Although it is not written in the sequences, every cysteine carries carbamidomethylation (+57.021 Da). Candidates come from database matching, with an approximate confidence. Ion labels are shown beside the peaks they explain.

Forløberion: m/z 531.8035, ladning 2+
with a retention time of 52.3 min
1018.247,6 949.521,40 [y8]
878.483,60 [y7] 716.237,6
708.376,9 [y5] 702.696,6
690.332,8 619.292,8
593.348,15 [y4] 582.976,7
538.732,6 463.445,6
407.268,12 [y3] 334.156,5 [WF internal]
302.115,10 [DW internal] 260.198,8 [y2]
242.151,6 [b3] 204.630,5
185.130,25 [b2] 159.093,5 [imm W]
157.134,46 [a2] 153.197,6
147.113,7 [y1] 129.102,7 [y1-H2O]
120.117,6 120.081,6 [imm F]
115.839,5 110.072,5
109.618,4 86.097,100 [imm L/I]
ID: IAGLDWFLK - secure, 99%
Mods: none
Elemental formula: C53H79N11O12
Error: +1.4 ppm
Bond coverage: 8 of 8
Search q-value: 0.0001

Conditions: The sample is from Prevotella intermedia ATCC 25611 = DSM 20706. Sample conditions: strain: ATCC 25611; medium: brain-heart infusion and tryptic soy broth with hemin, vitamin K and cysteine; time: 24 h growth. Digestion protease: trypsin. Mass spectrometer: Orbitrap Fusion Lumos.